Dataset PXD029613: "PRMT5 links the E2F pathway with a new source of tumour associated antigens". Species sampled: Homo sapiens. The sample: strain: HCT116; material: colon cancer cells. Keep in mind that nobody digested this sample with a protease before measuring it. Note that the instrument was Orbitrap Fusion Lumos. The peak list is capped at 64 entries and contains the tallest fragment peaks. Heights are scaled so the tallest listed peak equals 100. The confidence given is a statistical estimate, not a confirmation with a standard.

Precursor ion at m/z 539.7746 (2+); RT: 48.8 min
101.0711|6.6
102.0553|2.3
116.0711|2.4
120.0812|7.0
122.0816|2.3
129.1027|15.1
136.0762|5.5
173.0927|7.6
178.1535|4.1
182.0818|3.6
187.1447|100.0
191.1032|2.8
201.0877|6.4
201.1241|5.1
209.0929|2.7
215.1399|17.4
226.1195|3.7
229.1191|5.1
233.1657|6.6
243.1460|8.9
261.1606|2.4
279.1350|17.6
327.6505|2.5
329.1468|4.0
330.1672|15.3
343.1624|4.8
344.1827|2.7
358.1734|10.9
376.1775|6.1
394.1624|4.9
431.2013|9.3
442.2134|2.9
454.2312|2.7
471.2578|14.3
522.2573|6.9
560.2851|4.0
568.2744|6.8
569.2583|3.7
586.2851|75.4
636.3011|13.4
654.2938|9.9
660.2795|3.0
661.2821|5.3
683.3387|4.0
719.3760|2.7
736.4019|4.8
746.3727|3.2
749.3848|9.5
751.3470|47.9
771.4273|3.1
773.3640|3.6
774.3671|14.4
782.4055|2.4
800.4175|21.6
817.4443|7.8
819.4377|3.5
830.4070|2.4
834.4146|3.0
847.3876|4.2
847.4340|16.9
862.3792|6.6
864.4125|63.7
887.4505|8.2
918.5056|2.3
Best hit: TIDINKDPY (near certain)
Chemical formula: C48H75N11O17; Error: +0.4 ppm; Matched intensity: 49%; Bonds covered: 7 of 8; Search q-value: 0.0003; Protein match: Splicing factor 3A subunit 2 (SF3A2, Q15428); Protein's organism: Homo sapiens; Observed mass: 1077.535 Da; Residues the ladder does not order: T1-I2
Peaks accounted for:
182.0818  y1
279.1350  y2
394.1624  y3
522.2573  y4
636.3011  y5
749.3848  y6
864.4125  y7
215.1399  b2
330.1672  b3
800.4175  b7
847.3876  y7-NH3
782.4055  b7-H2O
187.1447  a2
201.1241  int(ID-CO)
229.1191  int(ID)
243.1460  int(NK)
343.1624  int(DIN)
358.1734  int(NKD)
471.2578  int(DINK)
136.0762  imm Y